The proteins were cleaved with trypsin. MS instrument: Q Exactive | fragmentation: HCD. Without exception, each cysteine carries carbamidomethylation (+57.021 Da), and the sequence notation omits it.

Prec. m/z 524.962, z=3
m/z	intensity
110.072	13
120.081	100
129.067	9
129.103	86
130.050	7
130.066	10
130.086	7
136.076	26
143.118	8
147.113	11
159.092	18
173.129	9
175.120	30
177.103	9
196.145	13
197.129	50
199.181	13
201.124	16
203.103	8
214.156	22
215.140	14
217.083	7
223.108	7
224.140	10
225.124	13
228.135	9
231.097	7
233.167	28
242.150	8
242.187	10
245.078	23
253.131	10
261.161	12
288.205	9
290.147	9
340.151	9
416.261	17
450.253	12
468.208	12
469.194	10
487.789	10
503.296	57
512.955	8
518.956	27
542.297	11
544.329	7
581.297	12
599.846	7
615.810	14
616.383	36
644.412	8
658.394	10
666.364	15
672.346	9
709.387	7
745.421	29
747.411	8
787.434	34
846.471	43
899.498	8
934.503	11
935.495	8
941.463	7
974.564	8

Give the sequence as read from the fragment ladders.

The precursor ion at m/z 524.962 carries charge 3+, so its neutral mass is 1571.864 Da.

y ions, from the C-terminus, starting at water plus a proton (19.018):
y1 175.120: +156.102 = R
y2 288.205: +113.085 = L/I
y3 416.261: +128.056 = Q
y4 503.296: +87.035 = S
y5 616.383: +113.087 = L/I
y6 745.421: +129.038 = E
y7 846.471: +101.050 = T
y8 974.564: +128.093 = K
From: last y ion; to: whole peptide (MH+); difference: 598.31 = a gap, left open

So far the sequence reads [598.31]KTELSQLR, with masses in place of the unread parts. L is written for L/I.

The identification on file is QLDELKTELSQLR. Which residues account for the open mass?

The gap of 598.31 is QLDEL, calculated 598.296.
Peptide mass: 1571.852 Da (calculated).

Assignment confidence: confident, 99%
What each peak is:
175.120 y1
214.156 a2
224.140 b2-H2O
225.124 b2-NH3
242.150 b2
288.205 y2
340.151 b3-NH3
416.261 y3
468.208 b4-H2O
469.194 b4-NH3
487.789 y8++
503.296 y4
518.956 precursor-H2O+++
544.329 y9++
581.297 b5-H2O
599.846 y10-H2O++
616.383 y5
666.364 y11++
709.387 b6-H2O
745.421 y6
846.471 y7
974.564 y8